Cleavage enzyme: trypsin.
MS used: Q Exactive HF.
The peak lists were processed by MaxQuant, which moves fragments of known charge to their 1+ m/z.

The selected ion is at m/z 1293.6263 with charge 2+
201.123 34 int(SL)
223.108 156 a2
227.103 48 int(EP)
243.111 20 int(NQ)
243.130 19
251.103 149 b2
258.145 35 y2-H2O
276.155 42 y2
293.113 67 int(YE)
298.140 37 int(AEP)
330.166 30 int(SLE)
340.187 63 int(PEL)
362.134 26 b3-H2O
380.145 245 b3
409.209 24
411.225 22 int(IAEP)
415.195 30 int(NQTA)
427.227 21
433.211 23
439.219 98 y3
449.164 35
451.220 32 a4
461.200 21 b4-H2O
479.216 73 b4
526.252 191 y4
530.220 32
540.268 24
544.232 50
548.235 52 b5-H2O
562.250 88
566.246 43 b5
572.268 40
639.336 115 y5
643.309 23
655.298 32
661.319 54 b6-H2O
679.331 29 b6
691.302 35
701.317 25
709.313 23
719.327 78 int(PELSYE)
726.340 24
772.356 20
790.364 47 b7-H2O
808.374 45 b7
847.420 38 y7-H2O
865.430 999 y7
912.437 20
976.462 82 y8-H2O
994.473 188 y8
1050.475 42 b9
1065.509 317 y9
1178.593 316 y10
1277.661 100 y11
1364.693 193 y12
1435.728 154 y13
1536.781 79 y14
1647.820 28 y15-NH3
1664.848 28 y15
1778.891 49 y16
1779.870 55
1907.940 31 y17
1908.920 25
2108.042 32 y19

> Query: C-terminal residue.
Lysine, K.

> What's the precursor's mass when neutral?
2585.238 Da, where the mass equals 2 times (m/z − 1.00728).

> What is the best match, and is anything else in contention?
SYEVSLENQTASVIAEPELSYEK (prob. 0.99)

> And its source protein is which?
HMA domain-containing protein (BJF96_g4090, A0A2J8FG10), residues 33 to 55.